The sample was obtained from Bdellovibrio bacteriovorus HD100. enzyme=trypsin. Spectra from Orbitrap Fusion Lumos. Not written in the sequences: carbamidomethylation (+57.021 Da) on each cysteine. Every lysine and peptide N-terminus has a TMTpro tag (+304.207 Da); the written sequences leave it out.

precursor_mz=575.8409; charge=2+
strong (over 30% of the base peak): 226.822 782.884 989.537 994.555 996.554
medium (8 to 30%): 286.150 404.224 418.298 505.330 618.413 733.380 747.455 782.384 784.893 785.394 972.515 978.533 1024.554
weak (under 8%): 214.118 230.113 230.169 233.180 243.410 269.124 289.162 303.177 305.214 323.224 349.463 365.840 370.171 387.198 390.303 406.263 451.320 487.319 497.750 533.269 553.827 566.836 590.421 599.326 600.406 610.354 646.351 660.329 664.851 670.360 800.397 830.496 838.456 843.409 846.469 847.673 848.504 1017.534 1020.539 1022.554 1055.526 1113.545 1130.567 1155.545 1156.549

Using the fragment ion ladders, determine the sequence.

The precursor appears at m/z 575.8409 with charge 2+; its neutral mass is 1149.667 Da.

Series: y; read from: C-terminus; start: water plus a proton (19.018):
y2 303.177: +284.159 = possibly Q + R (order not shown)
y3 404.224: +101.047 = T
y4 533.269: +129.045 = E
y5 646.351: +113.082 = L/I
y6 733.380: +87.029 = S
Difference between MH+ and the last y ion: 417.29 = L/I with the terminal +304.21

b series, reading in from the N-terminus, initial value a proton (1.007):
b1 418.298: +417.291 = L/I with the terminal +304.21
b2 505.330: +87.032 = S
b3 618.413: +113.083 = L/I
b4 747.455: +129.042 = E
b5 848.504: +101.049 = T
Between the last b ion and the whole peptide (MH+ - H2O): 284.16 = possibly Q + R (order not shown)

Result: LSLET[gap 284.159], incomplete where a mass is shown. Each L may be isoleucine.

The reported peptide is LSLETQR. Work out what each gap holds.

284.159 = QR (calculated 284.160)
Total: 1149.668 Da calculated, 1149.667 Da from the precursor.

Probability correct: 0.99
Ions assigned:
* 747.455 = b4
* 404.224 = y3
* 618.413 = b3
* 505.330 = b2
* 418.298 = b1
* 733.380 = y6
* 286.150 = y2-NH3
* 305.214 = whole tag
* 848.504 = b5
* 387.198 = y3-NH3
* 303.177 = y2
* 533.269 = y4
* 830.496 = b5-H2O
* 590.421 = a3
* 390.303 = a1
* 646.351 = y5
* 487.319 = b2-H2O
* 566.836 = p-H2O^2+
* 600.406 = b3-H2O